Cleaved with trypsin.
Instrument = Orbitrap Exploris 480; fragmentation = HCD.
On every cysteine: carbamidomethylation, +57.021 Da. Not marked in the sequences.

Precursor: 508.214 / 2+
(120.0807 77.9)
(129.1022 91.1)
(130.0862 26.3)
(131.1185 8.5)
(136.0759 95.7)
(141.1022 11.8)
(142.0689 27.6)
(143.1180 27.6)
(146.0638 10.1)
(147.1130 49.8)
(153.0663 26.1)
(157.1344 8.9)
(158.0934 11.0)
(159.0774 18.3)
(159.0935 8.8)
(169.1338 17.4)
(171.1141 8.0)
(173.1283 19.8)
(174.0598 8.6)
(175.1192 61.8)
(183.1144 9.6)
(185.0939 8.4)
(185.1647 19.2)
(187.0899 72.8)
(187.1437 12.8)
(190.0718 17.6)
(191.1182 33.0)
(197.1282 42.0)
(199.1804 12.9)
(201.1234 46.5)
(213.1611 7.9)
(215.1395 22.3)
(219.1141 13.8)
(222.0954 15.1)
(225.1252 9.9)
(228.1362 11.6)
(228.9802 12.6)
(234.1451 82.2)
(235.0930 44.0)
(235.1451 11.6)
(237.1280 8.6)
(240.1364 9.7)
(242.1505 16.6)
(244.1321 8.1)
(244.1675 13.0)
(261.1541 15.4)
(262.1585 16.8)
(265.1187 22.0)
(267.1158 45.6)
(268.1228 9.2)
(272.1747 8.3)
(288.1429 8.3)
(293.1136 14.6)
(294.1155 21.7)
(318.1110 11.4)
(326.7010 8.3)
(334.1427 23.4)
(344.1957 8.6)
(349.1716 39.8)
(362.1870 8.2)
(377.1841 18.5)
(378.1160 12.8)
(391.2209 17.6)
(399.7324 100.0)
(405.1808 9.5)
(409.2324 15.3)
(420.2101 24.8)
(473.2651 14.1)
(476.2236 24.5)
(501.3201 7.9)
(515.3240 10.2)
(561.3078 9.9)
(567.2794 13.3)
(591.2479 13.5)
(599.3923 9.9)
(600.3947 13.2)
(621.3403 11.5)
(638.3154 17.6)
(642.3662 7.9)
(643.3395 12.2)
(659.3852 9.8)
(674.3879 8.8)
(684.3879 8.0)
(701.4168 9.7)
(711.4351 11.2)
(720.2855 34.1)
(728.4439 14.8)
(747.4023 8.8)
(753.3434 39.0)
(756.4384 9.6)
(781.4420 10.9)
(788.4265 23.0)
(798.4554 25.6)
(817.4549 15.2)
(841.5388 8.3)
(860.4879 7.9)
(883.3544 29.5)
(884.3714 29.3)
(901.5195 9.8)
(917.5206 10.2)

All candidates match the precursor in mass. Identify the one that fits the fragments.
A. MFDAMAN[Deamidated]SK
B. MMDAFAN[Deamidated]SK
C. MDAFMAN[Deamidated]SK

B
Ion matches (b and y): 5 for A, 8 for B and 6 for C.

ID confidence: 0.99
Marked peaks: 120.0807 F immonium | 129.1022 y1-H2O | 130.0862 y1-NH3 | 147.1130 y1 | 234.1451 y2 | 235.0930 a2 | 318.1110 internal-MDA | 334.1427 internal-DAF | 349.1716 y3 | 378.1160 b3 | 405.1808 internal-DAFA | 420.2101 y4 | 567.2794 y5 | 638.3154 y6 | 753.3434 y7